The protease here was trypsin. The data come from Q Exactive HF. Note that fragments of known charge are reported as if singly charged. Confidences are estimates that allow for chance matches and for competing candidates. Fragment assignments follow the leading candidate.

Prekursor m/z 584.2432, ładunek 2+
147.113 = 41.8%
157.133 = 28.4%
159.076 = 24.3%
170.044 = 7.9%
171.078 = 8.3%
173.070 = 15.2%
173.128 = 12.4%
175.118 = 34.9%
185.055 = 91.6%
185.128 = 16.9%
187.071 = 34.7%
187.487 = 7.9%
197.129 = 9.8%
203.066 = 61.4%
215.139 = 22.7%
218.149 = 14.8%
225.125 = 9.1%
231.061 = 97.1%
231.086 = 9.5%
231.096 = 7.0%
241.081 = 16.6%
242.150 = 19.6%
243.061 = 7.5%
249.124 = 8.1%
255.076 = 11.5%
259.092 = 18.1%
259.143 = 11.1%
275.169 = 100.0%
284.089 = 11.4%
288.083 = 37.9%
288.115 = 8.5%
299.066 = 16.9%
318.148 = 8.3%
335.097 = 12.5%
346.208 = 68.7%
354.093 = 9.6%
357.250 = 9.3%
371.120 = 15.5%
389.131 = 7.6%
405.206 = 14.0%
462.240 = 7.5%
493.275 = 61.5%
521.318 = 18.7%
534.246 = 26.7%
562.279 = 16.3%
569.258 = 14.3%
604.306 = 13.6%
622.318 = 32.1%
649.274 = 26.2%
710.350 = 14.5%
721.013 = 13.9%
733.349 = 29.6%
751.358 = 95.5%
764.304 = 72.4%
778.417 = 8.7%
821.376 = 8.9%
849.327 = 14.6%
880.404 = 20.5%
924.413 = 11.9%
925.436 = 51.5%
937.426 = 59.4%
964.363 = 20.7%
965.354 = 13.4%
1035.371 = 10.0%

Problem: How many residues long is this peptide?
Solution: Residue count: 11.

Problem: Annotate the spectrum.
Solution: {"y1": 147.113, "y2": 218.149, "y3": 275.169, "y4": 346.208, "y5": 493.275, "y6": 622.318, "y7": 751.358, "y8": 880.404, "y9": 937.426, "b2": 231.061, "b3": 288.083, "y6-H2O": 604.306, "y7-H2O": 733.349, "a2": 203.066, "int. GE-CO": 159.076, "int. GE": 187.071, "int. EE-CO": 231.096, "int. EE-H2O": 241.081, "int. EE": 259.092}

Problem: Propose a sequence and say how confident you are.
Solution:
1. DDGEEEFAGAK - 0.99

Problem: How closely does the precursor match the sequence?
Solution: theoretical_mz=584.2437; error=-0.8 ppm.

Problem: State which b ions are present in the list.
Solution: b2 and b3.

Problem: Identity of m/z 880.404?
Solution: The ion y8 gives the peak at m/z 880.404; it corresponds to the last 8 residues (EEEFAGAK), charge 1+.